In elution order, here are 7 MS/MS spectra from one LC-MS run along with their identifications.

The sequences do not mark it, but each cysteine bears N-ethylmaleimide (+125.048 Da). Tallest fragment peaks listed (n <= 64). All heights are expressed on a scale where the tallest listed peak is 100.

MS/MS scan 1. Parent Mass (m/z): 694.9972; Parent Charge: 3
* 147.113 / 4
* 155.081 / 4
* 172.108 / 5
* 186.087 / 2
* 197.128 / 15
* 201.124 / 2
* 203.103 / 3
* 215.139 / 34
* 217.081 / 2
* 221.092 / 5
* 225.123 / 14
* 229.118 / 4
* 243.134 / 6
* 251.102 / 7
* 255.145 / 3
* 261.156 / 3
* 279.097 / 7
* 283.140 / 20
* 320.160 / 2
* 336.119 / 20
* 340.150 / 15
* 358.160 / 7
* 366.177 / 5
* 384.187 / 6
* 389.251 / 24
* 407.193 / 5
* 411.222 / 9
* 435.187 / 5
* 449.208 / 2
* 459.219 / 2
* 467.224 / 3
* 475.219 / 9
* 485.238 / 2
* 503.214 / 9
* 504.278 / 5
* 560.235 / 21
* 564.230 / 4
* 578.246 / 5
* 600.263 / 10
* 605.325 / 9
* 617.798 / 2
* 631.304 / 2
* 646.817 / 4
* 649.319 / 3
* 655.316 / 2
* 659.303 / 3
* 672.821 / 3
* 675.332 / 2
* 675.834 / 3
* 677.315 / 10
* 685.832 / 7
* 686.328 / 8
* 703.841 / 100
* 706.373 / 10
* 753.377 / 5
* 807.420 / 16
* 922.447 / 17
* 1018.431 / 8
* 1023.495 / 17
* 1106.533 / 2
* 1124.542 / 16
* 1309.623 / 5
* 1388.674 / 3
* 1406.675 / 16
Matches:
#1 ELDYGVPGQTTDTTTDK(+114.04)K (prob. 0.98)
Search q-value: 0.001
Explained peaks:
- 147.113: y1
- 389.251: y2
- 504.278: y3
- 605.325: y4
- 706.373: y5
- 807.420: y6
- 922.447: y7
- 1023.495: y8
- 1124.542: y9
- 1309.623: y11
- 655.316: y11²⁺
- 1406.675: y12
- 703.841: y12²⁺
- 753.377: y13²⁺
- 243.134: b2
- 358.160: b3
- 578.246: b5
- 677.315: b6
- 1106.533: y9-H2O
- 617.798: y10-H2O²⁺
- 1388.674: y12-H2O
- 225.123: b2-H2O
- 340.150: b3-H2O
- 503.214: b4-H2O
- 560.235: b5-H2O
- 659.303: b6-H2O
- 215.139: a2
- 649.319: a6
- 155.081: PG internal
- 186.087: GQ internal
- 197.128: VP internal
- 201.124: LD-CO internal
- 203.103: TT internal
- 217.081: TD internal
- 221.092: YG internal
- 229.118: LD internal
- 251.102: DY-CO internal
- 279.097: DY internal
- 283.140: PGQ internal
- 320.160: YGV internal
- 336.119: DYG internal
- 384.187: PGQT internal
- 435.187: DYGV internal
- 459.219: TDK(+114.04) internal
- 485.238: PGQTT internal
- 600.263: PGQTTD internal

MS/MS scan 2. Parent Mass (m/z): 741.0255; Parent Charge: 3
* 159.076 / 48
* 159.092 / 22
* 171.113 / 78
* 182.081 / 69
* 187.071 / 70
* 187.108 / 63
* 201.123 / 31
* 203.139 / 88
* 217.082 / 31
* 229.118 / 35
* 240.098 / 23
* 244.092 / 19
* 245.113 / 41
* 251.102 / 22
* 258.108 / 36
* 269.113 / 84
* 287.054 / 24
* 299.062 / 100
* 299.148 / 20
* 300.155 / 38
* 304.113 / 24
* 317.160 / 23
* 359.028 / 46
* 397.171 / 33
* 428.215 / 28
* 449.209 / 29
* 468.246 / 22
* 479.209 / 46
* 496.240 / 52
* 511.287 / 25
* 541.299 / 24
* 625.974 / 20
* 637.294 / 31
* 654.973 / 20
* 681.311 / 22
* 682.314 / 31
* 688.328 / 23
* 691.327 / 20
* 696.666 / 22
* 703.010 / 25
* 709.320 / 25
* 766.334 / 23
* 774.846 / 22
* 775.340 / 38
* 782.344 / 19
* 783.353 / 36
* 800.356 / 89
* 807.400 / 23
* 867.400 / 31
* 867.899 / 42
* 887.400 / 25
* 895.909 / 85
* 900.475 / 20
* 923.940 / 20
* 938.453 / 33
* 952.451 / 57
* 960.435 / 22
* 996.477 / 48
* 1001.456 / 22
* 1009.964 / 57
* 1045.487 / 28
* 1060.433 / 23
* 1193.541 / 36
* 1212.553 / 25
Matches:
#1 AVEQLHEEQEHSMK(+114.04)IDAL (prob. 0.99)
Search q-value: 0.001
Explained peaks:
- 203.139: y2
- 171.113: b2
- 300.155: b3
- 428.215: b4
- 541.299: b5
- 807.400: b7
- 1193.541: b10
- 709.320: b12²⁺
- 774.846: b13²⁺
- 895.909: b14²⁺
- 952.451: b15²⁺
- 1009.964: b16²⁺
- 1045.487: b17²⁺
- 766.334: b13-NH3²⁺
- 887.400: b14-NH3²⁺
- 1001.456: b16-NH3²⁺

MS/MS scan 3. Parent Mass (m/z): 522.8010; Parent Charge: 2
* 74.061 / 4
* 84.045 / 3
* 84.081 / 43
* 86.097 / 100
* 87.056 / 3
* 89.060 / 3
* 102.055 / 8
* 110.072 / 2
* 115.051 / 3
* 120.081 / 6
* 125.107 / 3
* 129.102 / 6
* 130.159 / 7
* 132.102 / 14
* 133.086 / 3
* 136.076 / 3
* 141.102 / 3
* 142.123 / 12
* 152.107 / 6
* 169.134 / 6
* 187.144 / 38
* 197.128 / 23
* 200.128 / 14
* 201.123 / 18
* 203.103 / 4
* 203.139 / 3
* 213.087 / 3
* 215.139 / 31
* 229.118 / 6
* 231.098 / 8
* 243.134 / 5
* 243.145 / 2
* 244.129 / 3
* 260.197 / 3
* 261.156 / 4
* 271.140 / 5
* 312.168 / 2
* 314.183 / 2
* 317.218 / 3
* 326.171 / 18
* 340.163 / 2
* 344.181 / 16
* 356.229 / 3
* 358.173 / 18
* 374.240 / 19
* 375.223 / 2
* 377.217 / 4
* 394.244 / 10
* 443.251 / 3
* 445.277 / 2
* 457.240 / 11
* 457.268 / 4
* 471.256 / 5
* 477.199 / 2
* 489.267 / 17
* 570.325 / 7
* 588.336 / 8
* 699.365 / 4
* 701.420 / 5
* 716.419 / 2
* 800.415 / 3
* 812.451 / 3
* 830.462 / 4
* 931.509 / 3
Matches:
#1 LTELVDK(+114.04)L (prob. 0.99)
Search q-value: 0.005
Explained peaks:
- 132.102: y1
- 374.240: y2
- 489.267: y3
- 588.336: y4
- 701.420: y5
- 830.462: y6
- 931.509: y7
- 215.139: b2
- 344.181: b3
- 457.268: b4
- 356.229: y2-H2O
- 471.256: y3-H2O
- 570.325: y4-H2O
- 812.451: y6-H2O
- 197.128: b2-H2O
- 326.171: b3-H2O
- 187.144: a2
- 203.103: TE-CO internal
- 213.087: TE-H2O internal
- 231.098: TE internal
- 243.134: EL internal
- 358.173: DK(+114.04) internal
- 443.251: TELV internal
- 457.240: VDK(+114.04) internal
- 74.061: Imm-T
- 84.045: Imm-E-H2O
- 86.097: Imm-L/I
- 102.055: Imm-E

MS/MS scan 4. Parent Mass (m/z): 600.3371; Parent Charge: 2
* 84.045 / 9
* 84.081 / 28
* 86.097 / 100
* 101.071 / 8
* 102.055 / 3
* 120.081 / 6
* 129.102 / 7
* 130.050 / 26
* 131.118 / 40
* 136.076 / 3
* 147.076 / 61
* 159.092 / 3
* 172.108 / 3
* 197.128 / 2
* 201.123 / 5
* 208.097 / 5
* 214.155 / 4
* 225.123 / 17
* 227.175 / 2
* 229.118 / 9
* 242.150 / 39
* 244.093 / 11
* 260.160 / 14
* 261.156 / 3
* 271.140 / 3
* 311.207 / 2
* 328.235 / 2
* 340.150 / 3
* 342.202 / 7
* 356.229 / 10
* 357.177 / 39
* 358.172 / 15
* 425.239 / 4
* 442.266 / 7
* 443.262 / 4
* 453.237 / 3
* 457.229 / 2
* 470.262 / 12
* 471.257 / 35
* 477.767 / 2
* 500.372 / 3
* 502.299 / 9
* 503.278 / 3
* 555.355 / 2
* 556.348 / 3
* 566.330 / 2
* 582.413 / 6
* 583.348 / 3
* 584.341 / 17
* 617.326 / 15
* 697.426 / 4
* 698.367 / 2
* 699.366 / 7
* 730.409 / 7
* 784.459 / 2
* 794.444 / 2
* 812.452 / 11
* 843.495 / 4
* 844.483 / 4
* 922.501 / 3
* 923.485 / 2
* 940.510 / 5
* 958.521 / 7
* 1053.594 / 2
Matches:
#1 LQDLIDK(+114.04)LQ (prob. 0.99)
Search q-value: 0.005
Explained peaks:
- 147.076: y1
- 260.160: y2
- 502.299: y3
- 617.326: y4
- 730.409: y5
- 843.495: y6
- 958.521: y7
- 242.150: b2
- 357.177: b3
- 470.262: b4
- 583.348: b5
- 698.367: b6
- 940.510: b7
- 1053.594: b8
- 130.050: y1-NH3
- 225.123: b2-NH3
- 340.150: b3-NH3
- 453.237: b4-NH3
- 922.501: b7-H2O
- 923.485: b7-NH3
- 214.155: a2
- 442.266: a4
- 201.123: DL-CO internal
- 227.175: LI internal
- 229.118: DL internal
- 244.093: QD internal
- 328.235: K(+114.04)L-CO internal
- 342.202: DLI internal
- 356.229: K(+114.04)L internal
- 358.172: DK(+114.04) internal
- 457.229: DLID internal
- 471.257: IDK(+114.04) internal
- 584.341: LIDK(+114.04) internal
- 84.045: Imm-Q-NH3
- 86.097: Imm-L/I
- 101.071: Imm-Q

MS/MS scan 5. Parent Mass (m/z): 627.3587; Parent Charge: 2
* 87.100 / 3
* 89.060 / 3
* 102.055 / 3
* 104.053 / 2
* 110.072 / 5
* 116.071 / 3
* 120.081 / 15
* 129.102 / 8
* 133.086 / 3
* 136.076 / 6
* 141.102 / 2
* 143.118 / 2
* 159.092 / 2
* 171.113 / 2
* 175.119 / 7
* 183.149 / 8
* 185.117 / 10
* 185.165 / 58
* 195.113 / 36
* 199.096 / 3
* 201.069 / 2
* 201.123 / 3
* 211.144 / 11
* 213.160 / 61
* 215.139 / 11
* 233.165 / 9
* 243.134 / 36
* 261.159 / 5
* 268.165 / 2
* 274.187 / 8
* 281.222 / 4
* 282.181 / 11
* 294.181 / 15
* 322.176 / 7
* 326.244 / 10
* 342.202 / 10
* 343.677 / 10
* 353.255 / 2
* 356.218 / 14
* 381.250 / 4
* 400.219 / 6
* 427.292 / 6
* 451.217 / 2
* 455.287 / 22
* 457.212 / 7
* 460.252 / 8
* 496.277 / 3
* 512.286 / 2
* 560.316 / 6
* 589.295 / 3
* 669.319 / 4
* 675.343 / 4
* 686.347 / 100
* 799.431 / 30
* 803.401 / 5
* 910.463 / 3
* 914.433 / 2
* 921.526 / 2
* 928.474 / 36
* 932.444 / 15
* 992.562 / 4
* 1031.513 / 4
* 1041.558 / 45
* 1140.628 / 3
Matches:
#1 IVIELPEGEVR (prob. 0.99)
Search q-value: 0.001
Explained peaks:
- 175.119: y1
- 274.187: y2
- 460.252: y4
- 589.295: y5
- 686.347: y6
- 343.677: y6²⁺
- 799.431: y7
- 400.219: y7²⁺
- 928.474: y8
- 1041.558: y9
- 1140.628: y10
- 213.160: b2
- 326.244: b3
- 455.287: b4
- 669.319: y6-NH3
- 910.463: y8-H2O
- 185.165: a2
- 427.292: a4
- 183.149: LP-CO internal
- 211.144: LP internal
- 215.139: IE-CO internal
- 243.134: IE internal
- 342.202: VIE internal
- 356.218: IEL internal
- 102.055: Imm-E

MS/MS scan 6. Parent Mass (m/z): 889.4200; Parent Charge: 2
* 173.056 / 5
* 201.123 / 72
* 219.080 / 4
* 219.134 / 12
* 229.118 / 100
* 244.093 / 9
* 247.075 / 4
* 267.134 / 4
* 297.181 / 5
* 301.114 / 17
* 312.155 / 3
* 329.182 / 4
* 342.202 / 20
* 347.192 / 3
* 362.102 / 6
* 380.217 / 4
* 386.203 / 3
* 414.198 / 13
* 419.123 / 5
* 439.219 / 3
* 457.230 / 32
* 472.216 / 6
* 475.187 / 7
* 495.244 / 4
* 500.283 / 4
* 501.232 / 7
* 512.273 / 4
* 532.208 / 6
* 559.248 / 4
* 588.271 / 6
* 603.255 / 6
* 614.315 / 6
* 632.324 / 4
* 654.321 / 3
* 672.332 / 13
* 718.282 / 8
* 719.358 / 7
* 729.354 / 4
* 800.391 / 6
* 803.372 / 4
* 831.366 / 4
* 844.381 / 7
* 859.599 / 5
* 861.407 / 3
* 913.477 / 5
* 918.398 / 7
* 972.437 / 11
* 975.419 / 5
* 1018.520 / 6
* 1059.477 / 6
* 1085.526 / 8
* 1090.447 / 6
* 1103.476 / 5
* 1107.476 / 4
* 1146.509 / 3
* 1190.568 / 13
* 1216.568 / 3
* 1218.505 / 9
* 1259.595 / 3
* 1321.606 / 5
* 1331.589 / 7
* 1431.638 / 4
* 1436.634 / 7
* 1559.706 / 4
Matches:
#1 DLIDMGDGK(+114.04)SLGDQLS (prob. 0.99)
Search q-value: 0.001
Explained peaks:
- 219.134: y2
- 347.192: y3
- 632.324: y6
- 719.358: y7
- 1018.520: y9
- 1190.568: y11
- 1321.606: y12
- 1436.634: y13
- 229.118: b2
- 342.202: b3
- 457.230: b4
- 588.271: b5
- 1059.477: b9
- 1146.509: b10
- 1259.595: b11
- 1431.638: b13
- 1559.706: b14
- 329.182: y3-H2O
- 501.232: y5-H2O
- 614.315: y6-H2O
- 439.219: b4-H2O
- 201.123: a2
- 173.056: GD internal
- 219.080: DM-CO internal
- 244.093: DQ internal
- 247.075: DM internal
- 301.114: GDQ internal
- 414.198: LGDQ internal
- 419.123: DMGD internal
- 472.216: GDGK(+114.04) internal
- 500.283: GK(+114.04)SL internal

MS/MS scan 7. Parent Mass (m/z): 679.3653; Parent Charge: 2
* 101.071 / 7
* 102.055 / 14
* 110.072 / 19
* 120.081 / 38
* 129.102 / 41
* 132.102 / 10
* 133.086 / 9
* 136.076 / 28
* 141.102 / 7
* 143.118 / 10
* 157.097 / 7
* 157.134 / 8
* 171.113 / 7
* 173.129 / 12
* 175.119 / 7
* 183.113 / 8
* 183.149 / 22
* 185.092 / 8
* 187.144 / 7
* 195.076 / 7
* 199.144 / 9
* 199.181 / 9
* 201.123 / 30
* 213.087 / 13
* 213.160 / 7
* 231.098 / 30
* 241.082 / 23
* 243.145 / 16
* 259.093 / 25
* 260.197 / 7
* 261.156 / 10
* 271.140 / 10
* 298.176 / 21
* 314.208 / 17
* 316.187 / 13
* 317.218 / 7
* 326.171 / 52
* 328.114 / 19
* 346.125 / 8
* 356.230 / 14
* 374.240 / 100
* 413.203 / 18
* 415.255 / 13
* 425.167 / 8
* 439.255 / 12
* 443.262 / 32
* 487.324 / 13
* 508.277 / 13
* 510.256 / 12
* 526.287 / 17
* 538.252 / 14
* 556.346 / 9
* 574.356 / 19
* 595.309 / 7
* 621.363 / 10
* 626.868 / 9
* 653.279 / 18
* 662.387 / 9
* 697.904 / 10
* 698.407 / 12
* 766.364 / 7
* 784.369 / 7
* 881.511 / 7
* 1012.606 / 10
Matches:
#1 EESPIDISIK(+114.04)I (prob. 0.99)
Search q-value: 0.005
Explained peaks:
- 132.102: y1
- 374.240: y2
- 487.324: y3
- 574.356: y4
- 1012.606: y8
- 259.093: b2
- 346.125: b3
- 784.369: b7
- 356.230: y2-H2O
- 556.346: y4-H2O
- 241.082: b2-H2O
- 328.114: b3-H2O
- 425.167: b4-H2O
- 538.252: b5-H2O
- 653.279: b6-H2O
- 766.364: b7-H2O
- 102.055: a1
- 231.098: a2
- 298.176: SPI internal
- 314.208: ISI internal
- 326.171: PID internal
- 413.203: SPID internal
- 439.255: PIDI internal
- 443.262: SIK(+114.04) internal
- 526.287: PIDIS internal

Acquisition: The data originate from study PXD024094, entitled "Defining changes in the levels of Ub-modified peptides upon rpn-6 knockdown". Derived from Caenorhabditis elegans. Sample conditions: material: whole worms; genotype: wild type; time: day 5 of adulthood; extract: diGly (K-ε-GG) peptide enrichment; treatment: rpn-6 RNAi. Proteolysis: trypsin. Fragmentation: HCD; instrument: Q Exactive HF.